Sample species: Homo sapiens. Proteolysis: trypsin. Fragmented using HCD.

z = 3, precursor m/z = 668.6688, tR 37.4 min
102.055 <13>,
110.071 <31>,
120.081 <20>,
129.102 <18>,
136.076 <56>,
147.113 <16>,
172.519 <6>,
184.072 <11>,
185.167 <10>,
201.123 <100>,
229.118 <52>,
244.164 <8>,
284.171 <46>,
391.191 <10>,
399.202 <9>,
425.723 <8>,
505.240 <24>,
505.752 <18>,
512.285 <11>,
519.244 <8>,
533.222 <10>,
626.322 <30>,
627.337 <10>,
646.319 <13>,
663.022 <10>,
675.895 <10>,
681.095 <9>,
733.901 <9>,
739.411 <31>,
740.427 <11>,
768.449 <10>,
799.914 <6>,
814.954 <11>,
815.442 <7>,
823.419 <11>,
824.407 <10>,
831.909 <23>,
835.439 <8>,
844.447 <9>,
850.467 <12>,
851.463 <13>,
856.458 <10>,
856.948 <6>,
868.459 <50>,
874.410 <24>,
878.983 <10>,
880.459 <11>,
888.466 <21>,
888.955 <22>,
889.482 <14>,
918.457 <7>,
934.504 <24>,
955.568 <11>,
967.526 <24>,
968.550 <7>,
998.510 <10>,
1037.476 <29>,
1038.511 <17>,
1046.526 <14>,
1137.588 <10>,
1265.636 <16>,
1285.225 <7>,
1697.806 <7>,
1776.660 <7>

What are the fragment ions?
m/z 102.055: immonium E
m/z 110.071: immonium H
m/z 129.102: y1-18
m/z 136.076: immonium Y
m/z 147.113: y1
m/z 201.123: a2
m/z 229.118: b2
m/z 284.171: y2
m/z 399.202: y3
m/z 425.723: y7-18^2
m/z 512.285: y4
m/z 519.244: b8^2
m/z 626.322: y5
m/z 739.411: y6
m/z 831.909: y13^2
m/z 868.459: y7
m/z 874.410: b7
m/z 967.526: y8
m/z 1037.476: b8

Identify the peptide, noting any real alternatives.
DLINRM(+15.99)DYVEINIDHK
Confidence in the match: 99%